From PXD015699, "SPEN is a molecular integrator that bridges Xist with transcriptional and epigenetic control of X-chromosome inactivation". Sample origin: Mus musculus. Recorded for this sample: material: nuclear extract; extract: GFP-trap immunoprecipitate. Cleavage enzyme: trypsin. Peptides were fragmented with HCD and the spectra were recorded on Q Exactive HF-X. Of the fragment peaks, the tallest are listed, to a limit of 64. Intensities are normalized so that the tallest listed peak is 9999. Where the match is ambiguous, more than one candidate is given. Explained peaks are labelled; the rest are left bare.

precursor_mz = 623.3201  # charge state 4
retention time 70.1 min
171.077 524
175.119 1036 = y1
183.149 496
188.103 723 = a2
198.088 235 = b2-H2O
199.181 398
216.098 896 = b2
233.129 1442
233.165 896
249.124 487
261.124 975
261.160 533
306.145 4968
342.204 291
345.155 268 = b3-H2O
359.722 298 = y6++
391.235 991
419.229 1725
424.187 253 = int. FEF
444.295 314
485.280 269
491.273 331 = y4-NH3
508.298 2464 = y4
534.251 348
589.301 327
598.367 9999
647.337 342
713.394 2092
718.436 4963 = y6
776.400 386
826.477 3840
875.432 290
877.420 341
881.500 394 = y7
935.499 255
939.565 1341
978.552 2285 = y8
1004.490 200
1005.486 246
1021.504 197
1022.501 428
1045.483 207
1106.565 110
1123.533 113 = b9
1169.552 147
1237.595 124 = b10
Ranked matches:
* NTFEFLKENNFQPYPLPHVR [highly likely, 90%]
Mods: none; Precursor mass error: +0.8 ppm; Explained intensity: 29%; Bonds covered: 8 of 19; From protein: Dual specificity protein kinase CLK3 (Clk3, O35492); Position in protein: 242-261; Taxon: Mus musculus; Precursor neutral mass: 2489.251 Da; Order taken from the database: N1-T2, F3-N9, F11-Q12, P15-L16, P17-V19